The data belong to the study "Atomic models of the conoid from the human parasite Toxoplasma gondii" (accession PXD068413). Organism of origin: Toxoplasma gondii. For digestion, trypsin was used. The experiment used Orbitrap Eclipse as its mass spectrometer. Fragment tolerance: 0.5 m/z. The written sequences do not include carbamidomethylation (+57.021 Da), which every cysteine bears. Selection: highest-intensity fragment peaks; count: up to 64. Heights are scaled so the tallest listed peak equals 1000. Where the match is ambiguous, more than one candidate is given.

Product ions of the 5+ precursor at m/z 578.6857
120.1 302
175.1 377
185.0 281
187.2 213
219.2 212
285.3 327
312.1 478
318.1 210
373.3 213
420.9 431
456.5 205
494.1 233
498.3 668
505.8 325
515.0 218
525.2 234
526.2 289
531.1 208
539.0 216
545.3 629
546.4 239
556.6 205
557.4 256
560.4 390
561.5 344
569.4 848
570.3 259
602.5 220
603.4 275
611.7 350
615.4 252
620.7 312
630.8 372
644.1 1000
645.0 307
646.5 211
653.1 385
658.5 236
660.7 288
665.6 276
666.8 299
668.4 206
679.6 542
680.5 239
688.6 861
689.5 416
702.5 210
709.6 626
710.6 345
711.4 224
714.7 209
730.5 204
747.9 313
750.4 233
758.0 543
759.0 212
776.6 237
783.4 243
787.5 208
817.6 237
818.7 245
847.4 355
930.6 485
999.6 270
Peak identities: 175.1 is y1 +R, 312.1 is y2 +H, 498.3 is y4 +GE, 569.4 is y5 +A, 668.4 is y6 +V, 783.4 is y7 +D, 999.6 is y9 +SE, 709.6 is y13 2+, 758.0 is y14 2+ +P, 505.8 is y14 3+, 219.2 is b2 +M(+15.99)A, 318.1 is b3 +V, 560.4 is b5 +EI, 602.5 is b11 2+, 653.1 is b12 2+ +T, 688.6 is b13 2+ +A, 776.6 is b15-H2O 2+, 120.1 is F immonium, 570.3 is y5 isotope
Candidate peptides:
  M(+15.99)AVEIHRPVPGTAPPSFSSEDVAGEHR	99%
Elemental formula: C124H193N37O41S
Intensity explained: 36%
Protein: Transmembrane protein (TGME49_212300, S8G5E3)
Taxon: Toxoplasma gondii
Order not fixed by the main ion series: M1-A2, E4-I5, H6-G11, P15-S18, S19-E20, G24-E25